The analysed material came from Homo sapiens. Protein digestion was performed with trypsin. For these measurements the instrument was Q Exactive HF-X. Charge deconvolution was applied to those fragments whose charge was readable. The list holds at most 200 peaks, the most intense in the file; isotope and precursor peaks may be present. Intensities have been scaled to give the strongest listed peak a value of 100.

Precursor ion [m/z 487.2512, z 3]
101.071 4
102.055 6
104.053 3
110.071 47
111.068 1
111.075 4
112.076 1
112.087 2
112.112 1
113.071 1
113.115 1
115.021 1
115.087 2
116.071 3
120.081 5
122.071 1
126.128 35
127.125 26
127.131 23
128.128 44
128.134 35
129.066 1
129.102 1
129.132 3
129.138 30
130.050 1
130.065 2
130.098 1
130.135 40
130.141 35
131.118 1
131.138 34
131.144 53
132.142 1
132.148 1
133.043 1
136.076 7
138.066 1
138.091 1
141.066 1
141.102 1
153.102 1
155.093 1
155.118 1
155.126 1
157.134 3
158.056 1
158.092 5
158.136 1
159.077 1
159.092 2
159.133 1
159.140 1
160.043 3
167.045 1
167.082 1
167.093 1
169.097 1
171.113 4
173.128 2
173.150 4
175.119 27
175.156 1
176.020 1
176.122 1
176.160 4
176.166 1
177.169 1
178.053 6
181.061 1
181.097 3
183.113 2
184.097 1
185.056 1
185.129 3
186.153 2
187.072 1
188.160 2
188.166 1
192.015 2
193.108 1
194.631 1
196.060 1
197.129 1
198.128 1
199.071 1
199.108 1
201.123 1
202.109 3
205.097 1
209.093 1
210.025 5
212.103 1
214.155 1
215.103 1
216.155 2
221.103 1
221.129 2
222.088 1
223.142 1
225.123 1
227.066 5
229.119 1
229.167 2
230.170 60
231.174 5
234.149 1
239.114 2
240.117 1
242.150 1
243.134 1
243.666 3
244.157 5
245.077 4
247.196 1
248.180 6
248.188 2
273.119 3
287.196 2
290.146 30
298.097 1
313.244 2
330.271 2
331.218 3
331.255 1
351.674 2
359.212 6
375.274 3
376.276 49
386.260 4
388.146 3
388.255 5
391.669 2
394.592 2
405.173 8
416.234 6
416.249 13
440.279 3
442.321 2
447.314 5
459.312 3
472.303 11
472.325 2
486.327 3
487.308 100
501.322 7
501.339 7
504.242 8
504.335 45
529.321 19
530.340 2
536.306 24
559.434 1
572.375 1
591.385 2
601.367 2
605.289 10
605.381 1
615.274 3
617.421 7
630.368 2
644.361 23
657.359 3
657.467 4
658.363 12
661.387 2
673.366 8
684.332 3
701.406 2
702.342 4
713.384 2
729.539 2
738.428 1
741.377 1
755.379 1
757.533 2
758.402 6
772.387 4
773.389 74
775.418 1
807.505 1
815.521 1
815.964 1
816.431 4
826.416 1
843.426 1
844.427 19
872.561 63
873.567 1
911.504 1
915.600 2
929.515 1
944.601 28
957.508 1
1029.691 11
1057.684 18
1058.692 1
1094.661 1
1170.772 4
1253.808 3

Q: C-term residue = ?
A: R, that is, arginine.

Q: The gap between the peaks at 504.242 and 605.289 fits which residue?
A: Peak-to-peak difference 101.047; matches threonine (T), residue mass 101.048.

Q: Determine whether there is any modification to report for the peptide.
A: Yes, the following: a TMT 6/10/11-plex tag on the N-terminus.

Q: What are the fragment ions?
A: 112.087 -> immonium R-NH3 | 126.128 -> reporter ion | 127.125 -> reporter ion | 127.131 -> reporter ion | 128.128 -> reporter ion | 128.134 -> reporter ion | 129.132 -> reporter ion | 129.138 -> reporter ion | 130.135 -> reporter ion | 130.141 -> reporter ion | 131.138 -> reporter ion | 131.144 -> reporter ion | 132.142 -> reporter ion isotope | 132.148 -> reporter ion isotope | 158.092 -> y1-NH3 | 159.092 -> immonium W | 175.119 -> y1 | 176.122 -> y1 isotope | 230.170 -> cleaved tag | 231.174 -> cleaved tag isotope | 273.119 -> y2-NH3 | 290.146 -> y2 | 351.674 -> y6++ | 388.146 -> y3-NH3 | 388.255 -> a1 | 405.173 -> y3 | 416.249 -> b1 | 501.339 -> a2 | 504.242 -> y4 | 605.289 -> y5 | 644.361 -> b3 | 684.332 -> y6-H2O | 702.342 -> y6 | 741.377 -> b4-NH3 | 758.402 -> b4

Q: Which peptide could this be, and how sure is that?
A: [TMT6plex]-WIDNPTVDDR
Conf.: high, 99%

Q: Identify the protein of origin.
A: Vinculin (VCL, P18206), residues 503 to 512.

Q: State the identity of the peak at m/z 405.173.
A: The signal at m/z 405.173 is annotated y3: the last 3 residues (DDR), charge 1+.

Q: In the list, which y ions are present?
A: y1, y2, y3, y4, y5 and y6.

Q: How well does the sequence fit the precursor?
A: A theoretical m/z of 487.2508 puts the error at +0.8 ppm.